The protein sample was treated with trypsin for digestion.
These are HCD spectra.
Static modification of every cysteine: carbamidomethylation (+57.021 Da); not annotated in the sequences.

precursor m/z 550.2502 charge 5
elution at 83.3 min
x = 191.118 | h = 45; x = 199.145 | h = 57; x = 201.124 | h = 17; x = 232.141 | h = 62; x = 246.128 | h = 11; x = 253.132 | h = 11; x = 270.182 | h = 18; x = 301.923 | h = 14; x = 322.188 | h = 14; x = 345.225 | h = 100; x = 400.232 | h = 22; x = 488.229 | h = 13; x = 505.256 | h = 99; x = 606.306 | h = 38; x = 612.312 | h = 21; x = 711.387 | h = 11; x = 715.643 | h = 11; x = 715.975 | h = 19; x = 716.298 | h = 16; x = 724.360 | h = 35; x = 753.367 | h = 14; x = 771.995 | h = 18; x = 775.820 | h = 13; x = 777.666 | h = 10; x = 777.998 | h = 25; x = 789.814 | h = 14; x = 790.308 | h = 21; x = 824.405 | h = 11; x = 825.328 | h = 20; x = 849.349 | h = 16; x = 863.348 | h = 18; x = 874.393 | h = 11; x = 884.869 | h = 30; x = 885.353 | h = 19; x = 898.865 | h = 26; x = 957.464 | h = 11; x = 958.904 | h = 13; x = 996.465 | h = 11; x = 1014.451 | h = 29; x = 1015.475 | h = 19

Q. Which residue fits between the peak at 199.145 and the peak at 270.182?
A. Between the peaks lies a gap of 71.037, matching alanine (A), for which the residue mass is 71.037.

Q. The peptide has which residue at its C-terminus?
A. Arginine, i.e. R.

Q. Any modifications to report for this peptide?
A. The answer is no.

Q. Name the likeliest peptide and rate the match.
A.
  VVAFWMEHSHDQEHGGFFTCLGR (confident, 99%)

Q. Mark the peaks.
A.
  232.141 y2
  345.225 y3
  505.256 y4
  253.132 y4²⁺
  606.306 y5
  753.367 y6
  957.464 y8
  874.393 y15²⁺
  715.643 y18³⁺
  777.666 y19³⁺
  199.145 b2
  270.182 b3
  488.229 y4-NH3
  996.465 y9-H2O
  715.975 y18³⁺ M+1
  777.998 y19³⁺ M+1

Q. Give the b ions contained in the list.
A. b2 and b3.